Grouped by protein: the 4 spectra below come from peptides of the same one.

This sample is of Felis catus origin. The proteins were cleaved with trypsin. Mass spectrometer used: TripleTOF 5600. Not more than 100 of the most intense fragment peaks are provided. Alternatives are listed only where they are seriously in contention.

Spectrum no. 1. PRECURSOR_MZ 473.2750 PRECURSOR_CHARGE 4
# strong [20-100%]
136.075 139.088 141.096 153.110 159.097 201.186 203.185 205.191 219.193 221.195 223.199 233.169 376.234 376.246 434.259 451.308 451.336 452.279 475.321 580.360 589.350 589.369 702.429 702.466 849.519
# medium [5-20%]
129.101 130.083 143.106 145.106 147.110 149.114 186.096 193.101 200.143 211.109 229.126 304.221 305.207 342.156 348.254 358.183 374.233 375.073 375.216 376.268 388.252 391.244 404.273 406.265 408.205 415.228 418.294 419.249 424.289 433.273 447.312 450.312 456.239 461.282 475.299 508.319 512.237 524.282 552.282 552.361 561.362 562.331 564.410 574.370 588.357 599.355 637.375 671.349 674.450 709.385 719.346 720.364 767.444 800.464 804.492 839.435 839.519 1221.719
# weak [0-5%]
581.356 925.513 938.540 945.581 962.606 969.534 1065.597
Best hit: (itraq8)-AVNLFLQGYEK(itraq8)
Confidence: 0.95
Runners-up: n/a
Matched peaks: Imm-Y = 136.08 | a1 = 348.25 | b1 = 376.25 | y5-NH3^2 = 456.24 | b2 = 475.32 | a3 = 561.36 | y2 = 580.36 | b3 = 589.37 | y4 = 800.46 | b5 = 849.52 | b6-NH3 = 945.58 | b6 = 962.61

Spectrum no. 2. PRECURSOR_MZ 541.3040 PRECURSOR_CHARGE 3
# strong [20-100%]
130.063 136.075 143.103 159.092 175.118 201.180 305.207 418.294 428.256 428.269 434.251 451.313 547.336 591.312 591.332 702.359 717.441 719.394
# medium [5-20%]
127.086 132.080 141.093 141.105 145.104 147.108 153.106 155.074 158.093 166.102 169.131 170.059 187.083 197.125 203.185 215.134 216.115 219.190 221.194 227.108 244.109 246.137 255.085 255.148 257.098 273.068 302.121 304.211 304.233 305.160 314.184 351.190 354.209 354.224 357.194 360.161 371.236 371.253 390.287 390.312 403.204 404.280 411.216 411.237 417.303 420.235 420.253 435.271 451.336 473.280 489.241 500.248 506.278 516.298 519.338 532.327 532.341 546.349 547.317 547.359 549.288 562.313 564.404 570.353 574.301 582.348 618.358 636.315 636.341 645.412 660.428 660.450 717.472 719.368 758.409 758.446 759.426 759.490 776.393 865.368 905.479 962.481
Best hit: (itraq8)-IELGWQYGPVR
Confidence: 0.99
Runners-up: n/a
Matched peaks: Imm-Y = 136.08 | y1-NH3 = 158.09 | Imm-W = 159.09 | y1 = 175.12 | y3-NH3 = 354.21 | y3 = 371.24 | y4-NH3 = 411.24 | b1 = 418.29 | y4 = 428.26 | a2 = 519.34 | b2 = 547.34 | y5-NH3 = 574.30 | y5 = 591.33 | b3 = 660.43 | y6-NH3 = 702.36 | b4 = 717.44 | y6 = 719.39 | y7 = 905.48 | y8 = 962.48

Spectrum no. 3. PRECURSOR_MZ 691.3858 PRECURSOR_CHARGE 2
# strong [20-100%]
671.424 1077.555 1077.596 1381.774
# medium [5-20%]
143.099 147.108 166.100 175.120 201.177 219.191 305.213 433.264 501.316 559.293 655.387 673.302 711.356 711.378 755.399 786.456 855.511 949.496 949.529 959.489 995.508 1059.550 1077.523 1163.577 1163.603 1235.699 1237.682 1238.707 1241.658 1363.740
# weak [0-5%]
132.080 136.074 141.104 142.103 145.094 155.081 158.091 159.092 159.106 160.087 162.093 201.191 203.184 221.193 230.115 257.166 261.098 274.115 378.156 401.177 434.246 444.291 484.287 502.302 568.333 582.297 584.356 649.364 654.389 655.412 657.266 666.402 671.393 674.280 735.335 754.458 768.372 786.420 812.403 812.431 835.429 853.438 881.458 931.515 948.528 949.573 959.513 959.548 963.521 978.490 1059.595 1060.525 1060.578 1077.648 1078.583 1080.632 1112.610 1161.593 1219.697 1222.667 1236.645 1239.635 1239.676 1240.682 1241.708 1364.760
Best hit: (itraq8)-QYDGIGGLVR
Confidence: 0.99
Runners-up: n/a
Matched peaks: Imm-Y = 136.07 | y1-NH3 = 158.09 | y1 = 175.12 | tag ion = 305.21 | b1 = 433.26 | y4 = 444.29 | y5-NH3 = 484.29 | y5 = 501.32 | a2 = 568.33 | y7-NH3 = 654.39 | y7 = 671.42 | b3 = 711.36 | b4 = 768.37 | y8 = 786.46 | b5 = 881.46 | y9-H2O = 931.52 | y9 = 949.50 | b7-NH3 = 978.49 | b7 = 995.51 | p = 1381.77

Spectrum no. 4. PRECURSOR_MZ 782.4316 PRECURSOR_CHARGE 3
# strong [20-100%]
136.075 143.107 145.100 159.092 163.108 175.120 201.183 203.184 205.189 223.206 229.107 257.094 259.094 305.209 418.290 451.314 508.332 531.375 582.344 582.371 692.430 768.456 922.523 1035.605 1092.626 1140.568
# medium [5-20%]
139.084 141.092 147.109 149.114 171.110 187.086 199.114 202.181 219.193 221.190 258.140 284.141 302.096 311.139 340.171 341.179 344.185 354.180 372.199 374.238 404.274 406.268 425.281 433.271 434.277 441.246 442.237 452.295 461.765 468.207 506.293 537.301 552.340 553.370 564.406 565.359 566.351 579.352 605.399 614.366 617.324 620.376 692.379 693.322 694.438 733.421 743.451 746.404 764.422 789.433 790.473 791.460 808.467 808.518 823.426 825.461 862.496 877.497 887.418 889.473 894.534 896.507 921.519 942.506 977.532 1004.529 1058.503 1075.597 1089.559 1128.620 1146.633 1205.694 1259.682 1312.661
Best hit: (itraq8)-IIYNNLGIDEGAWMK(itraq8)
Confidence: 0.99
Runners-up: n/a
Matched peaks: Imm-Y = 136.08 | Imm-W = 159.09 | int DEG = 302.10 | tag ion = 305.21 | b1 = 418.29 | y1 = 451.31 | b2 = 531.38 | b3 = 694.44 | b4-H2O = 790.47 | b4-NH3 = 791.46 | b5 = 922.52 | b6 = 1035.61 | b7-NH3 = 1075.60 | b7 = 1092.63

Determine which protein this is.
Ryanodine receptor 2 (RYR2, A0ABI7YEV1).